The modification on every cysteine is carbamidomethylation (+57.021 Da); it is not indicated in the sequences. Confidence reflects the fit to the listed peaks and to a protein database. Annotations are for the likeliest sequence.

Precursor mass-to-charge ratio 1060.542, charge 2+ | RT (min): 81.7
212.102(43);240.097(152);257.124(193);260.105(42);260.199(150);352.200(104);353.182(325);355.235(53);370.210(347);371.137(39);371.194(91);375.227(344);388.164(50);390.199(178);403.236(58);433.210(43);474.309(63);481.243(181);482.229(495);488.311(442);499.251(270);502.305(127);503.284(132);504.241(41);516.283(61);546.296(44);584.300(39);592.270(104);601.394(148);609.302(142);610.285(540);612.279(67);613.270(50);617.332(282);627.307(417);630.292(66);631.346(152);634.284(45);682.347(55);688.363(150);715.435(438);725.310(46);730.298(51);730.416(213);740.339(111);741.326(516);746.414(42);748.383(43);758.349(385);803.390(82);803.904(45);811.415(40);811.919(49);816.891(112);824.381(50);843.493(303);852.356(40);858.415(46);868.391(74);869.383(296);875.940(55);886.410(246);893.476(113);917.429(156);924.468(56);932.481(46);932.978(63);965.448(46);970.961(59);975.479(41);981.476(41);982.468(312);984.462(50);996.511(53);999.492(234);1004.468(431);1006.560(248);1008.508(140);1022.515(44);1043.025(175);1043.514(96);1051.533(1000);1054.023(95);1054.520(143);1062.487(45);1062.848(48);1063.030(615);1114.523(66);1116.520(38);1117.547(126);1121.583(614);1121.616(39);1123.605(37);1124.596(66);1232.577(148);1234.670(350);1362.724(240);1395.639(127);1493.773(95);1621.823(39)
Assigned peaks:
  260.199 y2+ +IK
  375.227 y3+ +D
  488.311 y4+ +L
  601.394 y5+ +L
  715.435 y6+ +N
  843.493 y7+ +Q
  1006.560 y8+ +Y
  1121.583 y9+ +D
  1234.670 y10+ +I
  1362.724 y11+ +Q
  1493.773 y12+ +M
  1621.823 y13+ +Q
  811.415 y13++
  875.940 y14++ +E
  932.481 y15++ +I
  996.511 y16++ +Q
  257.124 b2+ +QQ
  370.210 b3+ +I
  499.251 b4+ +E
  627.307 b5+ +Q
  758.349 b6+ +M
  886.410 b7+ +Q
  999.492 b8+ +I
  1114.523 b9+ +D
  240.097 b2-NH3+
  352.200 b3-H2O+
  353.182 b3-NH3+
  481.243 b4-H2O+
  482.229 b4-NH3+
  609.302 b5-H2O+
  610.285 b5-NH3+
  740.339 b6-H2O+
  741.326 b6-NH3+
  868.391 b7-H2O+
  869.383 b7-NH3+
  981.476 b8-H2O+
  982.468 b8-NH3+
  858.415 a7+
  1051.533 prec-H2O++
  260.105 internal QM
  371.194 internal QIE
  388.164 internal QMQ
  811.919 y13++ M+1
  932.978 y15++ M+1
Sequences that fit:
#1 QQIEQMQIDYQNLLDIK [99%]
Modifications: none | Elemental formula: C92H150N24O31S | Matched intensity: 65% | Cleavages seen: 15 of 16 | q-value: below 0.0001 | Precursor neutral mass: 2119.069 Da

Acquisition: The sample was sourced from Adineta vaga. The sample: material: whole animal soluble protein extract. The proteins underwent trypsin digestion. The instrument in this experiment was timsTOF Pro.